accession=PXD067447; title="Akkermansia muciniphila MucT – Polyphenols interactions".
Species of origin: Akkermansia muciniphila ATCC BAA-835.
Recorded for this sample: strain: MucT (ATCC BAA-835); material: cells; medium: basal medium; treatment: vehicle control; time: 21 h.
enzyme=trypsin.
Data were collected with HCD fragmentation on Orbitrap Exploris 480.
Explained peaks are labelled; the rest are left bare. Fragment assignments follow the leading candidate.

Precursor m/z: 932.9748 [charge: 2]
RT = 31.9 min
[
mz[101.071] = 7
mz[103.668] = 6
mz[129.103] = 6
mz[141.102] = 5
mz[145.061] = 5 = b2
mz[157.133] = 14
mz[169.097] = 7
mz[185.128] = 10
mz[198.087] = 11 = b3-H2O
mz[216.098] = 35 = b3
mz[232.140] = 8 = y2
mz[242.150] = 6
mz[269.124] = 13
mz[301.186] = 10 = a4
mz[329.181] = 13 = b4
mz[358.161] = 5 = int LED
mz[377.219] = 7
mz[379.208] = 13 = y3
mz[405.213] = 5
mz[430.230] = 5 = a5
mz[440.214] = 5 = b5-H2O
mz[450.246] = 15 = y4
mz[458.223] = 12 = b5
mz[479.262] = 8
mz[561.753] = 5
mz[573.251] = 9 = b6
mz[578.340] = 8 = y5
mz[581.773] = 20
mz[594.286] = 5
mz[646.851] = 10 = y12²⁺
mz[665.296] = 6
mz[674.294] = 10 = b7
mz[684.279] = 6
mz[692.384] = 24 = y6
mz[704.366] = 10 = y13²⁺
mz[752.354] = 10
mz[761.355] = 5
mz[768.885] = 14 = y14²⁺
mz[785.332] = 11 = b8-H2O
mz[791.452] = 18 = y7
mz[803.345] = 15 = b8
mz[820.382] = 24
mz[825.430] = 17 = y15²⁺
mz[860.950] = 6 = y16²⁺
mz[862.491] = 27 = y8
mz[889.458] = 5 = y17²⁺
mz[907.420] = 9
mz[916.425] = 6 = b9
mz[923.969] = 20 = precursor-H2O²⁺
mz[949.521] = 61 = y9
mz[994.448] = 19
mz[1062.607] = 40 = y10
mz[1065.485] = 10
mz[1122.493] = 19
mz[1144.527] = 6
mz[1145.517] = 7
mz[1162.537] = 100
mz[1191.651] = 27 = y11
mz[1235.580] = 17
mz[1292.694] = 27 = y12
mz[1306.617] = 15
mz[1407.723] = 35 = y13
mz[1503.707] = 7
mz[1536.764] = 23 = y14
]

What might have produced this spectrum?
SGALEDTELSAVNKAFGR
Assignment confidence: 0.99
Alternatives: none in contention
Further peaks fit a co-eluting peptide: ALGYMEKPCEIAQSIPASSPEDFNAK, 3+, precursor 932.78. Ions: b2 185.128, b3 242.150, b4 405.213, y4 479.262, y5 594.286, b6 665.296, y7 820.382, y8 907.420, y9 994.448, y10 1065.485, b10 1122.493, y11 1162.537, b11 1235.580, b12 1306.617